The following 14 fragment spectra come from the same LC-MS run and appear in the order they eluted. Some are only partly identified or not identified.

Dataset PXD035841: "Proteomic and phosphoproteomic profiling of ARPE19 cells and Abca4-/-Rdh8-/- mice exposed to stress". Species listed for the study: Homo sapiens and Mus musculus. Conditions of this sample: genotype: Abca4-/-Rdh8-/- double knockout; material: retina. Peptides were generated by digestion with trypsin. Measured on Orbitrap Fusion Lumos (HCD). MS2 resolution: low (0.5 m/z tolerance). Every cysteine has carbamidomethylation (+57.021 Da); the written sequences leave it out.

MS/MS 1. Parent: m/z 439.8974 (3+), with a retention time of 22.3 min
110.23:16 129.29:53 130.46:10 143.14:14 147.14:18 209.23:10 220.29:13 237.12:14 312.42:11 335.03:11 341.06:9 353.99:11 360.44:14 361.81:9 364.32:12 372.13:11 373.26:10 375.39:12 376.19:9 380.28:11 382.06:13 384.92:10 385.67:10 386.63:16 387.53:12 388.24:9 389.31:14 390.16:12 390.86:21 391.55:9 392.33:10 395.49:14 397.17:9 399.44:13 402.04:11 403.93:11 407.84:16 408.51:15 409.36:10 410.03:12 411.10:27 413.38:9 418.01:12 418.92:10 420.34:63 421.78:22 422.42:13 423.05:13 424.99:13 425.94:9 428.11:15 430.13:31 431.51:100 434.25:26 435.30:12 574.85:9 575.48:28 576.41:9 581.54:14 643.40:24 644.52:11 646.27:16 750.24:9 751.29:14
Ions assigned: 147.14 -> y1 | 360.44 -> y4 | 431.51 -> b4 | 413.38 -> b4-H2O | 129.29 -> y1-H2O or b2++ | 575.48 -> y6 or b6 | 434.25 -> prec-H2O+++
Ranking:
1) KQSSSGPASQGGVK: 0.98
Modifications: none | Matched intensity: 24% | Cleavages seen: 3 of 13

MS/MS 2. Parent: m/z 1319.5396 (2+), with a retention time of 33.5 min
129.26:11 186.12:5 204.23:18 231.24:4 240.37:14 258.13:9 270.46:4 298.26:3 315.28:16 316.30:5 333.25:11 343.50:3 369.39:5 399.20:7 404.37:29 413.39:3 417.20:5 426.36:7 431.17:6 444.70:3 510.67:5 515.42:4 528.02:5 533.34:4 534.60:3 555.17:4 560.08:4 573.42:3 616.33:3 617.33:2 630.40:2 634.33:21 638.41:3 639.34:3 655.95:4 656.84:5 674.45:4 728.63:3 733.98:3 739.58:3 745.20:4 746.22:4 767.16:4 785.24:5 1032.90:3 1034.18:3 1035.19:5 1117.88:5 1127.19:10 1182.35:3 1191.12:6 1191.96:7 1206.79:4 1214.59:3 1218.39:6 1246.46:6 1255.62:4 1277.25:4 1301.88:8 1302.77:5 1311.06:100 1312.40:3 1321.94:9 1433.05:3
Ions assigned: 204.23 -> y2 | 333.25 -> y3 | 404.37 -> y4 | 533.34 -> y5 | 634.33 -> y6 | 1191.12 -> y22++ | 258.13 -> b2 | 573.42 -> b5 | 674.45 -> b6 | 129.26 -> y1-H2O | 186.12 -> y2-H2O | 315.28 -> y3-H2O | 515.42 -> y5-H2O | 616.33 -> y6-H2O | 426.36 -> b4-H2O
Ranking:
1) EQEGETEAEGKEDEQEGETEAEGK: 0.90
Modifications: none | Matched intensity: 32% | Cleavages seen: 8 of 23

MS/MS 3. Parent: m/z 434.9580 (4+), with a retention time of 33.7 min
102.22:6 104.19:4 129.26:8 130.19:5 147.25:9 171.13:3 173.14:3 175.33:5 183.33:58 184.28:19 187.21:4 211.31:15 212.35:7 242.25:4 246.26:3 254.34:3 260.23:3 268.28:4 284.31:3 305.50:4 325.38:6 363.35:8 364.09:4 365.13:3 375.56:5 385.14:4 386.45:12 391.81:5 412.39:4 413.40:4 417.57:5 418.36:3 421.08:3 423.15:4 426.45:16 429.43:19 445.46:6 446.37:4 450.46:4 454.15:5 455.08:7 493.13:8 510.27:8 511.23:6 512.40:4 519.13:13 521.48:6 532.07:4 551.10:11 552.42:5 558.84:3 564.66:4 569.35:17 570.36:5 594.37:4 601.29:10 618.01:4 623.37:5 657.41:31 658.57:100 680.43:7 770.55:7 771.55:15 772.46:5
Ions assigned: 519.13 -> y8++ | 569.35 -> b5 | 129.26 -> a1 | 104.19 -> imm M | 570.36 -> b5 isotope
Ranking:
1) RPAEDMEEEQAFKR via the M+1 peak: 0.80
2) YEEENFYLEPYLK: 0.15
More than one sequence is compatible with the scan.

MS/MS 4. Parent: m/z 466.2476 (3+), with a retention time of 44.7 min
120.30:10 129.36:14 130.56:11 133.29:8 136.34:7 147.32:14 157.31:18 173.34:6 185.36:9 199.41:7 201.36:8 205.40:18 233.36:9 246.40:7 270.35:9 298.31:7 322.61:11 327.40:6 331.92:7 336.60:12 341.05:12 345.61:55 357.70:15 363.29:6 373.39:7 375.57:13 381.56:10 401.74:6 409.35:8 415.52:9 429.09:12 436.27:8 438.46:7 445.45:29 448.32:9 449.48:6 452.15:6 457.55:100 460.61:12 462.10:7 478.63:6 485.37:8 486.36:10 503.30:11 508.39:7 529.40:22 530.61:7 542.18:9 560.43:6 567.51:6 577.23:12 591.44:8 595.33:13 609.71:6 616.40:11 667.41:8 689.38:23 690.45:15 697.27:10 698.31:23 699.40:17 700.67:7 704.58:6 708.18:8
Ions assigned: 529.40 -> y5 | 689.38 -> y6 | 345.61 -> y6++ | 401.74 -> y7++ | 445.45 -> y8++ | 409.35 -> b4 | 205.40 -> b4++ | 508.39 -> b5 | 595.33 -> b6 | 298.31 -> b6++ | 460.61 -> prec-H2O+++
Ranking:
1) VDHGVSLCALPTK: 0.99
Modifications: only the fixed ones | Matched intensity: 25% | Cleavages seen: 5 of 12

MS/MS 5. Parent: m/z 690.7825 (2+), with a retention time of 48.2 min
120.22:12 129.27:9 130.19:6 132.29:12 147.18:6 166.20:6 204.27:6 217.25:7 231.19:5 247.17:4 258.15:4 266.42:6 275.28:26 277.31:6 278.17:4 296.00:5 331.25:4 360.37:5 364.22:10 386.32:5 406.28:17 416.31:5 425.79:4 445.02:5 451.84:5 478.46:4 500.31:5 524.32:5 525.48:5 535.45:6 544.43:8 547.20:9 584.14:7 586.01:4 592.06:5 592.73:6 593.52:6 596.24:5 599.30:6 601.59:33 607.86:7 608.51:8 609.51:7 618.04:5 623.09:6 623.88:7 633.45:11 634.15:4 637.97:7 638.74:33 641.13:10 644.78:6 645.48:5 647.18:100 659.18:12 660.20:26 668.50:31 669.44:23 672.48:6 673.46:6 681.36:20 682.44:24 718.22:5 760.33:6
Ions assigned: 147.18 -> y1 | 275.28 -> y2 | 544.43 -> y5 | 659.18 -> y6 | 277.31 -> b2 | 364.22 -> b3 | 129.27 -> y1-H2O | 120.22 -> imm F
Ranking:
1) EFSNDEDDGPQK: 0.99
Modifications: none | Matched intensity: 13% | Cleavages seen: 6 of 11

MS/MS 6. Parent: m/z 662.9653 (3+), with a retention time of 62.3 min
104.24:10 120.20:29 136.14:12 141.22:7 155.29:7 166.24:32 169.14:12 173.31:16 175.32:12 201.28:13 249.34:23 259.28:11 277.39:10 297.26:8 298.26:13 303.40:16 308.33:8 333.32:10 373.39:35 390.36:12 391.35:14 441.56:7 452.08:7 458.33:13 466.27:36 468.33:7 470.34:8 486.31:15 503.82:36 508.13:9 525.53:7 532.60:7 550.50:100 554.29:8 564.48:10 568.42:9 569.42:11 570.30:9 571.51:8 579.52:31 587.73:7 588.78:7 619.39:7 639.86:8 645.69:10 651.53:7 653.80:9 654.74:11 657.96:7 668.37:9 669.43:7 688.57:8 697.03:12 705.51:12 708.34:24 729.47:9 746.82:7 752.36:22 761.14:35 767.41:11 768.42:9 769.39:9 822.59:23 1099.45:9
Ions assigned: 175.32 -> y1 | 155.29 -> b2 | 249.34 -> b4++ | 554.29 -> b5 | 568.42 -> b12++ | 708.34 -> y5 or b7
Ranking:
1) GPRWGPGGPGDTSGGCRCR: 0.90
Modifications: only the fixed ones | Matched intensity: 9% | Cleavages seen: 5 of 18

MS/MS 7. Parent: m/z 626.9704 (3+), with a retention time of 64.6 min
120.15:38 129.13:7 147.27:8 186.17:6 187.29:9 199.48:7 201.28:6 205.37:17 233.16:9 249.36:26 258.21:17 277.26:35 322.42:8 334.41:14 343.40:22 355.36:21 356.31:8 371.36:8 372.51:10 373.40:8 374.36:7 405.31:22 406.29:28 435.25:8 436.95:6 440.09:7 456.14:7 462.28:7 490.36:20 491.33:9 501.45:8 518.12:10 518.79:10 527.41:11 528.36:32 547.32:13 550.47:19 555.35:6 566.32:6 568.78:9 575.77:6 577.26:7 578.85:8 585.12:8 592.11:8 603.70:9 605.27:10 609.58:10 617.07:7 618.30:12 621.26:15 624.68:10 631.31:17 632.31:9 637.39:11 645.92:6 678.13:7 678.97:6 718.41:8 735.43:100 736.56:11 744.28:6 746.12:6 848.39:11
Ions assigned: 147.27 -> y1 | 605.27 -> y5 | 718.41 -> y6 | 440.09 -> y7++ | 405.31 -> b3 | 518.12 -> b4 | 631.31 -> b5 | 744.28 -> b6 | 436.95 -> b7++ | 501.45 -> b8++ | 129.13 -> y1-H2O | 621.26 -> prec-H2O+++
Ranking:
1) DCELLLQECIQQTTK: 0.90
Modifications: only the fixed ones | Matched intensity: 15% | Cleavages seen: 9 of 14

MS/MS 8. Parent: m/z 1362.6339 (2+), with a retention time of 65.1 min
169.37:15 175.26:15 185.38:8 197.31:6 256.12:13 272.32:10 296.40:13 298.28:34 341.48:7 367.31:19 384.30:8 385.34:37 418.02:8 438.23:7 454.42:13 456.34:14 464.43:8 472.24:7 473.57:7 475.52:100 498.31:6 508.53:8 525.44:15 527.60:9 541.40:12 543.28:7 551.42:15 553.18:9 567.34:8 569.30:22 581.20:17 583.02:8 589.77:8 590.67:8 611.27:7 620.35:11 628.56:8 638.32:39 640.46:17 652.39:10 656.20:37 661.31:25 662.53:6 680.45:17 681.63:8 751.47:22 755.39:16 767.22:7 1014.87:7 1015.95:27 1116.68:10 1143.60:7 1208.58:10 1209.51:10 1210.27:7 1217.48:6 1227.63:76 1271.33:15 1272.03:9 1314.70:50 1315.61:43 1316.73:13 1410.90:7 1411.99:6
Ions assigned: 175.26 -> y1 | 418.02 -> y3 | 475.52 -> y4 | 661.31 -> y6 | 1116.68 -> y10 | 1217.48 -> y11 | 1314.70 -> y12 | 185.38 -> b2 | 272.32 -> b3 | 569.30 -> b6 | 656.20 -> b7 | 1208.58 -> b12 | 1410.90 -> b14 | 551.42 -> b6-H2O | 638.32 -> b7-H2O | 541.40 -> a6 | 628.56 -> a7 | 1315.61 -> y12 isotope | 1411.99 -> b14 isotope
Ranking:
1) ALSPAESPVVAWSDPTTPQEADGQDR: 0.90
Modifications: none | Matched intensity: 42% | Cleavages seen: 12 of 25

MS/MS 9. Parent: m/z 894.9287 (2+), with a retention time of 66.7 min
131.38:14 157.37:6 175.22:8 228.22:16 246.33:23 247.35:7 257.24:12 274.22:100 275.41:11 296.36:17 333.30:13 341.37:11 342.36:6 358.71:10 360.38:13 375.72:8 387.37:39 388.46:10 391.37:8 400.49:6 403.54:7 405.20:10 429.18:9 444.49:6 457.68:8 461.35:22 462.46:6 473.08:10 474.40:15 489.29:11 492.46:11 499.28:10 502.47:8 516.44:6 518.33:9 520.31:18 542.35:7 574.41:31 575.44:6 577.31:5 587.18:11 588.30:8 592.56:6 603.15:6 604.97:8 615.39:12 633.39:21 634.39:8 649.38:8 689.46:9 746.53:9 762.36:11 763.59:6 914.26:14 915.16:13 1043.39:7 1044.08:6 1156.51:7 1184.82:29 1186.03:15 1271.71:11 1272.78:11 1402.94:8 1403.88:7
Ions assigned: 175.22 -> y1 | 246.33 -> y2 | 333.30 -> y3 | 461.35 -> y4 | 574.41 -> y5 | 689.46 -> y6 | 1271.71 -> y11 | 274.22 -> b2 | 387.37 -> b3 | 518.33 -> b4 | 633.39 -> b5 | 746.53 -> b6 | 228.22 -> y2-H2O | 400.49 -> y7-H2O++ | 615.39 -> b5-H2O | 388.46 -> b3 isotope | 462.46 -> y4 isotope | 575.44 -> y5 isotope | 634.39 -> b5 isotope | 1272.78 -> y11 isotope
Ranking:
1) ICIMDLEPQDIQSAR: 0.90
Modifications: only the fixed ones | Matched intensity: 46% | Cleavages seen: 11 of 14

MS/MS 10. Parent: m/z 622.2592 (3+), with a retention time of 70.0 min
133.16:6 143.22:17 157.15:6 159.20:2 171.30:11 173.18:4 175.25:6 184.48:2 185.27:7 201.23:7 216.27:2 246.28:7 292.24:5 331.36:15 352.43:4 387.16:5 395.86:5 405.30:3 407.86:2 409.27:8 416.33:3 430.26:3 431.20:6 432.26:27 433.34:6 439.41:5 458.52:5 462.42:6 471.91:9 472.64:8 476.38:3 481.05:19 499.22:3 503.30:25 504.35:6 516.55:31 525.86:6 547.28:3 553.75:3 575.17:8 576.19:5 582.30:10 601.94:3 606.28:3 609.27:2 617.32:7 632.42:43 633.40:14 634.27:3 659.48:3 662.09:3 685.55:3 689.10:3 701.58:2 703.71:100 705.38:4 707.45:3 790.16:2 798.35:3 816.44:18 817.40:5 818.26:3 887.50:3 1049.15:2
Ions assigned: 503.30 -> y8++ | 662.09 -> b7 | 157.15 -> y1-H2O
Ranking:
1) DSDDSAATPQDETVEER: 0.55
2) something unlisted: 0.45

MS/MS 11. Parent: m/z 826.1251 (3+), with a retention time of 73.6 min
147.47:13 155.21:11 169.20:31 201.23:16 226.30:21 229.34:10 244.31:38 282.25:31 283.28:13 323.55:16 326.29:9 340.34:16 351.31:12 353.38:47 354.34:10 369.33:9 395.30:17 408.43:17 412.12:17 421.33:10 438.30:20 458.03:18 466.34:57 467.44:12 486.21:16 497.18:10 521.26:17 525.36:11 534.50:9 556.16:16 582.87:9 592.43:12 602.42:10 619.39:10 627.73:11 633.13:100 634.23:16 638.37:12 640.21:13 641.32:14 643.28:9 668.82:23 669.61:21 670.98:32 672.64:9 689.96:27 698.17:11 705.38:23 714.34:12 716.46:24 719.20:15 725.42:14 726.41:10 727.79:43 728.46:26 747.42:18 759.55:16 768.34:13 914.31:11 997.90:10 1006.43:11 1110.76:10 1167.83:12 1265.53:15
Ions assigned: 244.31 -> y2 | 619.39 -> y5 | 716.46 -> y6 | 458.03 -> y8++ | 1110.76 -> y10 | 556.16 -> y10++ | 1167.83 -> y11 | 633.13 -> y12++ | 689.96 -> y13++ | 1006.43 -> y21++ | 282.25 -> b3 | 353.38 -> b4 | 466.34 -> b5 | 705.38 -> b8 | 226.30 -> y2-H2O | 340.34 -> y3-NH3 | 602.42 -> y5-NH3 | 354.34 -> b4 isotope | 467.44 -> b5 isotope
Ranking:
1) LAPALPAAPAPAGNPGPVPTPDFIPK: 0.99
Modifications: none | Matched intensity: 42% | Cleavages seen: 12 of 25

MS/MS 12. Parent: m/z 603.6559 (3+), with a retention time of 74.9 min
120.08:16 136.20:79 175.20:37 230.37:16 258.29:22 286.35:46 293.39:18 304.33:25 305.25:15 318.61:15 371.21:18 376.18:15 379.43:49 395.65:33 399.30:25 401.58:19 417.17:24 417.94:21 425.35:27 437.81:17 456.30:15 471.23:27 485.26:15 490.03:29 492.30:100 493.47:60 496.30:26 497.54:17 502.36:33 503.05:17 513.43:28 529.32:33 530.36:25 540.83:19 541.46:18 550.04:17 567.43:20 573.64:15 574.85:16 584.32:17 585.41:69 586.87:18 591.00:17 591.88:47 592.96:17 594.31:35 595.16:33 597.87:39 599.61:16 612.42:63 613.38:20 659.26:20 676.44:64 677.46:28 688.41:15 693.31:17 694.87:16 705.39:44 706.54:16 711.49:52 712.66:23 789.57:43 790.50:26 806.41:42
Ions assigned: 175.20 -> y1 | 379.43 -> y3 | 492.30 -> y4 | 705.39 -> y6 | 806.41 -> y7 | 550.04 -> y9++ | 599.61 -> y10++ | 258.29 -> b2 | 371.21 -> b3 | 513.43 -> b5 | 612.42 -> b6 | 711.49 -> b7 | 437.81 -> b8++ | 502.36 -> b9++ | 304.33 -> y2-H2O | 688.41 -> y6-NH3 | 425.35 -> b4-NH3 | 496.30 -> b5-NH3 | 597.87 -> prec-H2O+++ | 120.08 -> imm F | 136.20 -> imm Y | 613.38 -> b6 isotope | 706.54 -> y6 isotope | 712.66 -> b7 isotope
Ranking:
1) QELAAVVYETNVLGFR: 0.99
Modifications: none | Matched intensity: 44% | Cleavages seen: 11 of 15

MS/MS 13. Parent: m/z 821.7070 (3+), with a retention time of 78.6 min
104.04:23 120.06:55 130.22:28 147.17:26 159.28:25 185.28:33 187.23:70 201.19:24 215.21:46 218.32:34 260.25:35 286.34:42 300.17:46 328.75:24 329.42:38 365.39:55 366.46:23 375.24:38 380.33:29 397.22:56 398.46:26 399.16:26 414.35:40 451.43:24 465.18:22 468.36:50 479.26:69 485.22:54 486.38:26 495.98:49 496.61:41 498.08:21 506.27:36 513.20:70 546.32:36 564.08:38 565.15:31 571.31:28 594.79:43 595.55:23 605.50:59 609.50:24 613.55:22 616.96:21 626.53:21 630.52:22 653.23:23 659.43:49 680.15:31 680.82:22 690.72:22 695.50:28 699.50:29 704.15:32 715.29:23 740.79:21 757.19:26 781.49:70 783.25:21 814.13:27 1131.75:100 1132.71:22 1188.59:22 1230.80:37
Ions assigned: 147.17 -> y1 | 218.32 -> y2 | 365.39 -> y3 | 781.49 -> y7 | 465.18 -> y8++ | 215.21 -> b2 | 329.42 -> b3 | 699.50 -> b6 | 451.43 -> b8++ | 704.15 -> b13++ | 130.22 -> y1-NH3 | 201.19 -> y2-NH3 | 1188.59 -> b11-H2O | 630.52 -> b12-H2O++ | 187.23 -> a2 | 104.04 -> imm M | 120.06 -> imm F | 159.28 -> imm W
Ranking:
1) TINPWSDSSMSAEEFTDTVFAK: 0.99
Modifications: none | Matched intensity: 28% | Cleavages seen: 10 of 21

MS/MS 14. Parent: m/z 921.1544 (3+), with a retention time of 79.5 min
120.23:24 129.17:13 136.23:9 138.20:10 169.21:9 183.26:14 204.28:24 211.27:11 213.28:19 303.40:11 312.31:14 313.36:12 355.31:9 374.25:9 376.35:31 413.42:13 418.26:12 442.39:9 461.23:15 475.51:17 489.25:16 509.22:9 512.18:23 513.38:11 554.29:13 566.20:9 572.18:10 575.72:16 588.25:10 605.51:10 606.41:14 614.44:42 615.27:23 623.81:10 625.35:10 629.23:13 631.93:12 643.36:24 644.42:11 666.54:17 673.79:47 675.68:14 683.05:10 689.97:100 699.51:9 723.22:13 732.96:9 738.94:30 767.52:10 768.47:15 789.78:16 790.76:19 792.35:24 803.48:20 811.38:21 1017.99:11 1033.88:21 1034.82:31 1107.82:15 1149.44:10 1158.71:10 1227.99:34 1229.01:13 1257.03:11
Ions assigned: 489.25 -> y4 | 643.36 -> y6 | 605.51 -> y11++ | 738.94 -> y14++ | 767.52 -> y15++ | 588.25 -> y17+++ | 374.25 -> b8++ | 566.20 -> b12++ | 631.93 -> b20+++ | 129.17 -> y1-H2O | 625.35 -> y6-H2O | 683.05 -> b15-H2O++ | 512.18 -> y15+++ or y10++ | 644.42 -> y6 isotope
Ranking:
1) KGRPGPPGVPGMPGPIGWPGPEGPRGEK: 0.90
Modifications: none | Matched intensity: 18% | Cleavages seen: 9 of 27